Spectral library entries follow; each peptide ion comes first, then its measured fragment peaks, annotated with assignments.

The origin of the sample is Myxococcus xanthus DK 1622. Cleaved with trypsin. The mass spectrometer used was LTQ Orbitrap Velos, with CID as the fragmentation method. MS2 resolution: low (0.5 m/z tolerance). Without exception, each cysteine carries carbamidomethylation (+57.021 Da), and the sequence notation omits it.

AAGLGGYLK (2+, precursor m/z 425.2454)
BEGIN PEAKS
707.49; 100 "y7",
537.36; 82 "y5",
416.23; 63 "prec-H2O++",
333.26; 34,
708.50; 33 "y7 isotope",
285.22; 32,
313.38; 29 "b4",
645.43; 21,
538.34; 20 "y5 isotope",
143.16; 20 "b2",
604.46; 18,
200.09; 11 "b3",
397.41; 11,
407.26; 11,
703.54; 11 "b8",
603.43; 11,
480.44; 11 "y4",
408.23; 10,
312.24; 10,
332.21; 10,
416.91; 9,
314.24; 9,
445.25; 8,
217.19; 8,
665.47; 8,
650.40; 7 "y6",
205.07; 7,
354.56; 7,
558.54; 7,
589.58; 7,
622.52; 6,
646.43; 6,
342.36; 6,
370.35; 6 "b5",
175.25; 5,
389.66; 5,
778.70; 5,
245.12; 5,
326.23; 5,
382.33; 5,
260.12; 5 "y2",
218.14; 5,
201.20; 5,
518.32; 5,
185.26; 5,
702.52; 5,
605.40; 5,
375.27; 4,
361.31; 4,
376.22; 4,
717.47; 4,
380.27; 4,
286.26; 4,
685.66; 3,
628.65; 3,
588.56; 3,
401.26; 3,
572.49; 3 "b7-H2O",
318.26; 3,
458.54; 3,
310.40; 3,
211.45; 3,
255.32; 3,
377.34; 3
END PEAKS
How sure: 99%

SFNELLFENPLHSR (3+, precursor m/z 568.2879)
BEGIN PEAKS
735.11; 100 "y12++",
550.33; 62,
540.34; 22,
613.51; 21 "y10++",
556.84; 18 "y9++",
500.51; 18 "y8++",
207.04; 17 "a2",
551.28; 15,
559.67; 14,
677.84; 14 "y11++",
539.44; 13,
736.42; 12,
439.34; 11,
922.71; 10,
921.53; 10,
414.44; 10,
523.28; 9,
455.25; 9,
454.19; 8,
549.33; 8,
678.47; 8,
426.52; 8,
480.40; 7,
469.23; 7,
558.26; 7,
532.33; 7,
468.25; 6,
494.42; 6,
726.50; 6,
235.06; 6 "b2",
522.30; 6,
453.34; 6,
478.16; 6 "b4",
496.12; 6,
421.37; 6,
557.45; 6,
483.13; 6,
837.51; 5,
461.30; 5,
545.45; 5,
546.33; 5,
609.40; 5 "y5",
403.25; 5,
765.98; 5,
823.47; 5,
497.41; 5,
460.25; 5,
510.47; 5,
695.31; 5,
506.84; 5,
672.78; 5,
822.54; 4,
451.24; 4,
504.30; 4,
437.25; 4,
470.24; 4,
481.31; 4,
533.47; 4,
474.43; 4,
444.23; 4,
471.27; 4,
524.49; 4,
552.28; 4,
509.38; 4
END PEAKS
How sure: 99%